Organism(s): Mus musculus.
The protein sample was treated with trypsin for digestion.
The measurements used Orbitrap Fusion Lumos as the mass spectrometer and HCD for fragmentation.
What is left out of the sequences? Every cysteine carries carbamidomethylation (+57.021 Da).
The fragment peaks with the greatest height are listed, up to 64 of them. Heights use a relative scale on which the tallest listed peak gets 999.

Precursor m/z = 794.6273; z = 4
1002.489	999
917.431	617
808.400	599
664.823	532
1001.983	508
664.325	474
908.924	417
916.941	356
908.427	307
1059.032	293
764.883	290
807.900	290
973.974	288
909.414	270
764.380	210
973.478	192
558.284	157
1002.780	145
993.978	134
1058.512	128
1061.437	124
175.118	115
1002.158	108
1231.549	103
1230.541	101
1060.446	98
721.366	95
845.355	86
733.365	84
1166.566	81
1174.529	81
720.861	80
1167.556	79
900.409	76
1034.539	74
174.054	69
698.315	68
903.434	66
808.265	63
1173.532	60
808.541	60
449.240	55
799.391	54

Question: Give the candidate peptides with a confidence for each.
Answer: YKENYM(ox)SQLGIW(diox)SSIPDRPEHFHHR - 0.90

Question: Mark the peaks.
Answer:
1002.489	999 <y16++ isotope>
917.431	617 <?>
808.400	599 <?>
664.823	532 <y10++ isotope>
1001.983	508 <y16++>
664.325	474 <y10++>
908.924	417 <y14-NH3++ isotope>
916.941	356 <y14++>
908.427	307 <y14-NH3++>
1059.032	293 <?>
764.883	290 <y12++ isotope>
807.900	290 <y13++>
973.974	288 <y15++ isotope>
909.414	270 <?>
764.380	210 <y12++>
973.478	192 <y15++>
558.284	157 <y8++>
1002.780	145 <?>
993.978	134 <?>
1058.512	128 <y17++>
1061.437	124 <?>
175.118	115 <y1>
1002.158	108 <?>
1231.549	103 <b10 isotope>
1230.541	101 <b10>
1060.446	98 <b8>
721.366	95 <y11++ isotope>
845.355	86 <b6>
733.365	84 <y5>
1166.566	81 <?>
1174.529	81 <b9 isotope>
720.861	80 <y11++>
1167.556	79 <?>
900.409	76 <?>
1034.539	74 <?>
174.054	69 <?>
698.315	68 <b5>
903.434	66 <?>
808.265	63 <?>
1173.532	60 <b9>
808.541	60 <?>
449.240	55 <y3>
799.391	54 <y13-NH3++>

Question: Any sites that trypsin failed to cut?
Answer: 1, namely after K2.